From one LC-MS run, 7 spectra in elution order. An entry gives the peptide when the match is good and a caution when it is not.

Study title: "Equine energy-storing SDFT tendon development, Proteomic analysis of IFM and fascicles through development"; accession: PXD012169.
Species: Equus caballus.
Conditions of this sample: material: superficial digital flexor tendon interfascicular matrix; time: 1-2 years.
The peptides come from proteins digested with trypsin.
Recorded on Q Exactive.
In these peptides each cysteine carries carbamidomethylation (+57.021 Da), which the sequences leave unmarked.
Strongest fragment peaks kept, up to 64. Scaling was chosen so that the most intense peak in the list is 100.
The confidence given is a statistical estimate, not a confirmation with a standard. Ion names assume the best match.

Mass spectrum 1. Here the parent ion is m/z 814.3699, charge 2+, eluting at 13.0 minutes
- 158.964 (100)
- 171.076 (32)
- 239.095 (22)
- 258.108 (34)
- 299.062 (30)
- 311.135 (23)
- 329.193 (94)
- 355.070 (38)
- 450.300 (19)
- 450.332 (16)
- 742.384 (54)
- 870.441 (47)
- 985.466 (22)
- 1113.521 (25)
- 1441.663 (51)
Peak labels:
y3 +GPR: 329.19
y7: 742.38
y9 +GA: 870.44
y10 +D: 985.47
y12 +GA: 1113.52
y16: 1441.66
internal P[Oxidation]G: 171.08
internal P[Oxidation]GS: 258.11
Plausible peptides:
  GEP[Oxidation]GSAGADGAP[Oxidation]GKDGPR [35%]

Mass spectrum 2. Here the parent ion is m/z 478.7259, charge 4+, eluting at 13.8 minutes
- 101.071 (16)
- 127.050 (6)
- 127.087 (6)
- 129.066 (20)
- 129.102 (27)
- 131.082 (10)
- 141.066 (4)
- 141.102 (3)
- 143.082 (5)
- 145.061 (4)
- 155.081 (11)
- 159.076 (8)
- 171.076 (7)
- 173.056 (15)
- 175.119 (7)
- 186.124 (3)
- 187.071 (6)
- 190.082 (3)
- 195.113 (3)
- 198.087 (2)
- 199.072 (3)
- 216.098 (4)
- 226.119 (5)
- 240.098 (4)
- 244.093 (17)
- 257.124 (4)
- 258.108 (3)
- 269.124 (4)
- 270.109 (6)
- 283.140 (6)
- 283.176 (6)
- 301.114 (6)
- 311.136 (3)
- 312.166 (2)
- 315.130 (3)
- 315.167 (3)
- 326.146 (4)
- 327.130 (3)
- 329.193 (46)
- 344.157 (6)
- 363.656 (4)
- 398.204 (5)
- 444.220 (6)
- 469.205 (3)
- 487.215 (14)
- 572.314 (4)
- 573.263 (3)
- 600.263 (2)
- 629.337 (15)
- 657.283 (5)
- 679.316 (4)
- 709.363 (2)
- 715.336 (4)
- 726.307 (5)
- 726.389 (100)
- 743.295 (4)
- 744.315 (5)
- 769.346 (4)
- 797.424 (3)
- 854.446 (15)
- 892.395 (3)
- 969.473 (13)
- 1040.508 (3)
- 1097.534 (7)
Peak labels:
y1 +R: 175.12
y3 +GP: 329.19
y4 +D: 444.22
y5 +K: 572.31
y6 +G: 629.34
y7 +P: 726.39
y8 +A: 797.42
y9 +G: 854.45
y10 +D: 969.47
y11 +A: 1040.51
y12 +G: 1097.53
b2 +GD: 173.06
b5 +KGE: 487.22
b6 +P[Oxidation]: 600.26
b7 +G: 657.28
b8 +S: 744.32
y3-NH3: 312.17
y7-NH3: 709.36
y17-NH3++: 769.35
b3-H2O: 283.14
b4-NH3++: 171.08
b5-H2O: 469.21
b8-H2O: 726.31
b8-H2O++: 363.66
a2: 145.06
internal AG-CO: 101.07
internal PG-CO: 127.09
internal AG: 129.07
internal SA-CO: 131.08
internal SA-H2O: 141.07
internal PG: 155.08
internal SA: 159.08
internal KG: 186.12
internal GE: 187.07
internal GSA-H2O: 198.09
internal GSA: 216.10
internal GAP: 226.12
internal P[Oxidation]GS-H2O: 240.10
internal GAD: 244.09
internal P[Oxidation]GS: 258.11
internal DGP: 270.11
internal PGK: 283.18
internal GADG: 301.11
internal AGAD: 315.13
internal KGE: 315.17
internal PGKD: 398.20
Plausible peptides:
  GDKGEP[Oxidation]GSAGADGAPGKDGPR [75%]

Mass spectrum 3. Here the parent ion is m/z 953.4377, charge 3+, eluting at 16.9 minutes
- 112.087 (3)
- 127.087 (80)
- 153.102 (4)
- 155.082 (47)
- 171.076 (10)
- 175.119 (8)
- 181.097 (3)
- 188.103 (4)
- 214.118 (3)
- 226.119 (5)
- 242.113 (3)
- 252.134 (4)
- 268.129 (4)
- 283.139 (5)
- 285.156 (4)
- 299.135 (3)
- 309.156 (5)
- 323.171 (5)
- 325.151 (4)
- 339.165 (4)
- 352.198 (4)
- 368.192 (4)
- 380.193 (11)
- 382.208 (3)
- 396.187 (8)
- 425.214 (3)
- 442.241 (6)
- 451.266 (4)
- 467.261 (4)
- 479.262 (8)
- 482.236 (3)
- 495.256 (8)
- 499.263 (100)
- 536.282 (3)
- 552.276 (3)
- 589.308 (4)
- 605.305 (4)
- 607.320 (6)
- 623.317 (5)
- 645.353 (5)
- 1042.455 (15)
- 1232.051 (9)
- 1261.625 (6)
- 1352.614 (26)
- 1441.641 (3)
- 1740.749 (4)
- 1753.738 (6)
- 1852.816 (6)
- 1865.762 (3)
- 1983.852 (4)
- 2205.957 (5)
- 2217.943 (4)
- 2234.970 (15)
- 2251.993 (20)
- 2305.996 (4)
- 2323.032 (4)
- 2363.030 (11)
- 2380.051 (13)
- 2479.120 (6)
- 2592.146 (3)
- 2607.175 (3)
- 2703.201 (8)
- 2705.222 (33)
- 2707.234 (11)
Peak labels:
y1 +R: 175.12
y4 +PP[Oxidation]G: 442.24
y5 +G: 499.26
y11: 1042.46
y15: 1441.64
y18 +P[Oxidation]GE: 1740.75
y24: 2251.99
y25 +A: 2323.03
y26 +G: 2380.05
y27 +V: 2479.12
y29 +GA: 2607.18
y30++ +P: 1352.61
b2 +GP: 155.08
b3 +P: 252.13
b4 +G: 309.16
b5 +A: 380.19
b6 +V: 479.26
b7 +G: 536.28
b8 +A: 607.32
y4-NH3: 425.21
y5-NH3: 482.24
y6-NH3++: 299.14
y24-NH3: 2234.97
y25-NH3: 2306.00
y26-NH3: 2363.03
b8-H2O: 589.31
a2: 127.09
a5: 352.20
a6: 451.27
internal P[Oxidation]G: 171.08
internal VN: 214.12
internal PGA: 226.12
internal GAP[Oxidation]: 242.11
internal GPP[Oxidation]: 268.13
internal GAVG: 285.16
internal PPGA: 323.17
internal GPP[Oxidation]G: 325.15
internal PGAVG: 382.21
Imm-R-NH3: 112.09
Plausible peptides:
  GPPGAVGAP[Oxidation]GVNGAP[Oxidation]GEAGRDGNP[Oxidation]GSDGPP[Oxidation]GR [35%]

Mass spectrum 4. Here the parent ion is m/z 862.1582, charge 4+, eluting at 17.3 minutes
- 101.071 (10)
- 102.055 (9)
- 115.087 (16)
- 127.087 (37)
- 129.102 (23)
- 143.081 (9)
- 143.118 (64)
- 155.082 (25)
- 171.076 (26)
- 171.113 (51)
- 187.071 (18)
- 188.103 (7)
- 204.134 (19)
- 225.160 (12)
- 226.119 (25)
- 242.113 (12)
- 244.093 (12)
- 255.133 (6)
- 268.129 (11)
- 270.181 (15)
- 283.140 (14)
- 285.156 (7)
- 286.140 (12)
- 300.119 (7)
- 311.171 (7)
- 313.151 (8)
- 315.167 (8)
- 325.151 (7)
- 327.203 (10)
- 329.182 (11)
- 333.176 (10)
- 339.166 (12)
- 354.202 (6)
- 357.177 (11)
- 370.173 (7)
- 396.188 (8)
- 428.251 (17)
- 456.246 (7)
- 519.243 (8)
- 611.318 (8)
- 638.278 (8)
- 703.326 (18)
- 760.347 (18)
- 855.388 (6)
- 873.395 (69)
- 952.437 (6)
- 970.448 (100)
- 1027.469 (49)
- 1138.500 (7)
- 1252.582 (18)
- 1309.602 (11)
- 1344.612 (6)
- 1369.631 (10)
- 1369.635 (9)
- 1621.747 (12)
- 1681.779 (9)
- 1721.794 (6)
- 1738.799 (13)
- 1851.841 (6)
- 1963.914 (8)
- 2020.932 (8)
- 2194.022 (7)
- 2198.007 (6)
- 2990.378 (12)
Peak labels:
y2 +GK: 204.13
y3 +E: 333.18
y5 +GE: 519.24
y7 +PS: 703.33
y8 +G: 760.35
y9 +P[Oxidation]: 873.40
y10 +P: 970.45
y11 +G: 1027.47
y13 +PQ: 1252.58
y14 +G: 1309.60
y18: 1621.75
y33: 2990.38
b2 +GL: 171.11
b3 +V: 270.18
b4 +G: 327.20
b5 +E: 456.25
b25: 2194.02
y1-H2O: 129.10
y3-H2O: 315.17
y9-H2O: 855.39
y10-H2O: 952.44
y12-NH3: 1138.50
a2: 143.12
a5: 428.25
internal AA-CO: 115.09
internal GP-CO: 127.09
internal AA: 143.08
internal GP: 155.08
internal P[Oxidation]G: 171.08
internal GE: 187.07
internal PQ: 226.12
internal P[Oxidation]GA: 242.11
internal P[Oxidation]GP: 268.13
internal GPQ: 283.14
internal VGE: 286.14
internal GEP[Oxidation]: 300.12
internal PAGS: 313.15
internal GPP[Oxidation]G: 325.15
internal P[Oxidation]GPA: 339.17
internal P[Oxidation]GAAG: 370.17
internal QGPP[Oxidation]: 396.19
Imm-Q: 101.07
Imm-E: 102.06
Plausible peptides:
  GLVGEP[Oxidation]GPAGSKGESGNKGEP[Oxidation]GAAGPQGPP[Oxidation]GPSGEEGK [25%]

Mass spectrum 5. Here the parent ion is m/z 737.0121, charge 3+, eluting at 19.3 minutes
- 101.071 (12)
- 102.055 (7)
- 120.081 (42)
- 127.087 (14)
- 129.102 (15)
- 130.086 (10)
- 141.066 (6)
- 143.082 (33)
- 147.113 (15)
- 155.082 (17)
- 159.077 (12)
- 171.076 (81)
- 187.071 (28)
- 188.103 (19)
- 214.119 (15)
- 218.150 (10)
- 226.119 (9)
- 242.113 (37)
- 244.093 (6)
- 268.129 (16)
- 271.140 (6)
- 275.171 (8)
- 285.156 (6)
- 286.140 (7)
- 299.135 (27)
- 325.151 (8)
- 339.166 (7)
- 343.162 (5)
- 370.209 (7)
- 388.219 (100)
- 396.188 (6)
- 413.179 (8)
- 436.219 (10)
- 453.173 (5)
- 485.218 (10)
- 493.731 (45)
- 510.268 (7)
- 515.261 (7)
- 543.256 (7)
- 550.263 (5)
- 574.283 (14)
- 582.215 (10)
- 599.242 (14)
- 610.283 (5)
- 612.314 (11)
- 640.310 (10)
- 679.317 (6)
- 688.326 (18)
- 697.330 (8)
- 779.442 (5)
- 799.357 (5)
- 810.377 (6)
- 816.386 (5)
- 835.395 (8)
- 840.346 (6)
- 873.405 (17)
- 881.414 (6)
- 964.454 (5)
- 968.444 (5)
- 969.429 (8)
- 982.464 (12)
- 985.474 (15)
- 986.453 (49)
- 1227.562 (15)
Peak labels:
y1 +K: 147.11
y2 +A: 218.15
y3 +G: 275.17
y4 +P[Oxidation]: 388.22
y6 +GE: 574.28
y7 +N: 688.33
y8 +Q: 816.39
y9 +G: 873.41
y10 +P[Oxidation]: 986.45
y10++: 493.73
y13 +P[Oxidation]GA: 1227.56
b2 +GE: 187.07
b3 +V: 286.14
b4 +G: 343.16
b7 +PP[Oxidation]G: 610.28
b10 +PAG: 835.40
b11 +F: 982.46
y1-H2O: 129.10
y1-NH3: 130.09
y4-H2O: 370.21
y8-NH3: 799.36
y10-H2O: 968.44
y10-NH3: 969.43
y10-NH3++: 485.22
b3-H2O: 268.13
b4-H2O: 325.15
b11-H2O: 964.45
a2: 159.08
internal GP-CO: 127.09
internal P[Oxidation]G-CO: 143.08
internal GP: 155.08
internal P[Oxidation]G: 171.08
internal GPA: 226.12
internal P[Oxidation]GA: 242.11
internal P[Oxidation]GQ: 299.14
internal P[Oxidation]GPA: 339.17
internal P[Oxidation]GPAG: 396.19
internal P[Oxidation]GQN: 413.18
internal PP[Oxidation]GPA: 436.22
internal P[Oxidation]GPAGF: 543.26
internal P[Oxidation]GQNGE: 599.24
Imm-Q: 101.07
Imm-E: 102.06
Imm-F: 120.08
Plausible peptides:
  GEVGPP[Oxidation]GPAGFP[Oxidation]GAP[Oxidation]GQNGEP[Oxidation]GAK [70%]

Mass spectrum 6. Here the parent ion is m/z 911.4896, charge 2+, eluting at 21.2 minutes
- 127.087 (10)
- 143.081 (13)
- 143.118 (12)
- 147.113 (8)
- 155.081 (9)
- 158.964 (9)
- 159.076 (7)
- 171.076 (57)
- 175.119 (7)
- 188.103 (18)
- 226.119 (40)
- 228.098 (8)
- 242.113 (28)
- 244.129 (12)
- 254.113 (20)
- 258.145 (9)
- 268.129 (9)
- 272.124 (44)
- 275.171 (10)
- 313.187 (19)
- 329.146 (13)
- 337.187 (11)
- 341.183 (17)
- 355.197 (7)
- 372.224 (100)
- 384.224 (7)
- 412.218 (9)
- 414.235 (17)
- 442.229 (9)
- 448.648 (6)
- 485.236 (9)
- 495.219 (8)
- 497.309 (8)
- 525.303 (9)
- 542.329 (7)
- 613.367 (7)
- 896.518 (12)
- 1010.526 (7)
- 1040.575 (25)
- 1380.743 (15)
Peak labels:
y1 +K: 147.11
y2 +Q: 275.17
y3 +P: 372.22
y5 +GI: 542.33
y6 +A: 613.37
y9 +P[Oxidation]GI: 896.52
y11 +GS: 1040.58
y15: 1380.74
b4: 341.18
b5 +T: 442.23
y2-NH3: 258.15
y3-NH3: 355.20
y5-NH3: 525.30
a2: 143.12
a4: 313.19
a5: 414.24
internal VGS-H2O: 226.12
internal P[Oxidation]GA: 242.11
internal VGS: 244.13
internal P[Oxidation]GT-H2O: 254.11
internal P[Oxidation]GT: 272.12
internal GTP[Oxidation]G: 329.15
internal P[Oxidation]GIAG: 412.22
internal P[Oxidation]GAVGS: 485.24
Plausible peptides:
  GLP[Oxidation]GTP[Oxidation]GAVGSP[Oxidation]GIAGIPQK [35%]

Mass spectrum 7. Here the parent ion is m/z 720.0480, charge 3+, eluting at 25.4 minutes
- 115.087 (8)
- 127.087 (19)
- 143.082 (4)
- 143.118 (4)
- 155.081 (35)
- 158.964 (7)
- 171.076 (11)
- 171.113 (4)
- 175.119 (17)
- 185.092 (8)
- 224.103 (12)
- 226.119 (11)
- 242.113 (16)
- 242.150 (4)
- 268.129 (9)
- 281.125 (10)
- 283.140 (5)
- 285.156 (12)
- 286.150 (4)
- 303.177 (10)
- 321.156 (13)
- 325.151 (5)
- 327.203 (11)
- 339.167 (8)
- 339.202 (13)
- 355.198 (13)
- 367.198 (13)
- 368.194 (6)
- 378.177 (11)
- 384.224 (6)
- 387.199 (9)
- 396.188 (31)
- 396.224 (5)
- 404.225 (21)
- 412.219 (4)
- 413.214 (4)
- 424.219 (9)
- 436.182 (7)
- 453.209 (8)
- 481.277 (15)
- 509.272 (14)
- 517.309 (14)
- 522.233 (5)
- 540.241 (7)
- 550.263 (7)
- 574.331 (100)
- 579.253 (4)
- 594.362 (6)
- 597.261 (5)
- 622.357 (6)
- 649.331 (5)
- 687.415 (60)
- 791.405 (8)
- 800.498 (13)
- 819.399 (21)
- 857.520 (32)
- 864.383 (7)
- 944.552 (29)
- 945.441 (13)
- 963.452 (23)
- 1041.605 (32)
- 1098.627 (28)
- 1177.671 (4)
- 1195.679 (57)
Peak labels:
y1 +R: 175.12
y3 +GA: 303.18
y4 +T: 404.23
y5 +I: 517.31
y6 +G: 574.33
y7 +I: 687.42
y8 +L: 800.50
y9 +G: 857.52
y10 +S: 944.55
y11 +P: 1041.61
y12 +G: 1098.63
y13 +P: 1195.68
b3 +GSP: 242.11
b6 +GP[Oxidation]Q: 540.24
b7 +G: 597.26
b10 +PP[Oxidation]G: 864.38
b11 +V: 963.45
y3-NH3: 286.15
y4-NH3: 387.20
y13-H2O: 1177.67
b3-H2O: 224.10
b4-H2O: 281.13
b6-H2O: 522.23
b7-H2O: 579.25
b11-H2O: 945.44
internal PG-CO: 127.09
internal GP[Oxidation]-CO: 143.08
internal GL-CO: 143.12
internal PG: 155.08
internal GP[Oxidation]: 171.08
internal GL: 171.11
internal SP: 185.09
internal PGP[Oxidation]: 268.13
internal QGP: 283.14
internal GPP[Oxidation]G: 325.15
internal PGPS: 339.17
internal PSGL: 355.20
internal PP[Oxidation]GV: 367.20
internal PGP[Oxidation]Q: 396.19
internal P[Oxidation]GVPG: 424.22
internal PGP[Oxidation]QG: 453.21
internal PGPSGL: 509.27
internal PGP[Oxidation]QGP: 550.26
Plausible peptides:
  GSPGP[Oxidation]QGPP[Oxidation]GVPGPSGLIGITGAR [40%]
  GSP[Oxidation]GPQGPP[Oxidation]GVPGPSGLIGITGAR [25%]